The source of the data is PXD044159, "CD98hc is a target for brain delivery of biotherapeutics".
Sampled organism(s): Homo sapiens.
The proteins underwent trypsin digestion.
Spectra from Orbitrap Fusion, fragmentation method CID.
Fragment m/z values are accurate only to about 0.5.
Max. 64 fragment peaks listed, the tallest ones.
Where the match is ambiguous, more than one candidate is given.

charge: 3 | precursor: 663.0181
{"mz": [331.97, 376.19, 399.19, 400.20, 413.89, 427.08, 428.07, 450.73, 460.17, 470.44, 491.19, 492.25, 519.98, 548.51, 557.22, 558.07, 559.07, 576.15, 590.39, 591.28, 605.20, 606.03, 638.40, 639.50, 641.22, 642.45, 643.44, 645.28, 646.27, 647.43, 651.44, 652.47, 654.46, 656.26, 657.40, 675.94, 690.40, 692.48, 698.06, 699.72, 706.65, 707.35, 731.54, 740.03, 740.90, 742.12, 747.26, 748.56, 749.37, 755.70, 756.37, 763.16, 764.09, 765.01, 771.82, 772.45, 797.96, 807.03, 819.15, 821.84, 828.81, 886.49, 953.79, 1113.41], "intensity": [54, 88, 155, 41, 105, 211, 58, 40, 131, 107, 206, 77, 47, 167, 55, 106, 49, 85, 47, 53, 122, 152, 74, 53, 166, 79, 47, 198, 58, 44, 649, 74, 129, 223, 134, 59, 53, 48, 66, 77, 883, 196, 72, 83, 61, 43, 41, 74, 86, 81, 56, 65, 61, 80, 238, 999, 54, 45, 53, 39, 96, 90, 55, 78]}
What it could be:
1. ESDIMTTNGVIHVVDK[TMT6plex]	99%
Modifications: a TMT 6/10/11-plex tag on K16; Molecular formula: C82[13C]4H144N21[15N]O29S; Theoretical neutral mass: 1986.0295 Da; Mass error: +1.5 ppm; Cleavages seen: 11 of 15; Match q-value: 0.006; Organism: Homo sapiens; Order not shown by the fragments: E1-D3, G9-V10, H12-V13
Labelled peaks: 706.65: y11^2, 771.82: y12^2, 656.26: y10^2, 427.08: b4-H2O, 491.19: y2, 548.51: y8^2, 641.22: b12-NH3^2 or b12-H2O^2, 605.20: y9^2, 470.44: y6^2, 558.07: b5-H2O, 413.89: y5^2, 828.81: y13^2, 376.19: y1, 749.37: b14^2, 576.15: b5, 740.03: b14-H2O^2, 492.25: y2 iso1, 428.07: b4-H2O iso1, 331.97: b3, 559.07: b5-H2O iso1, 590.39: y3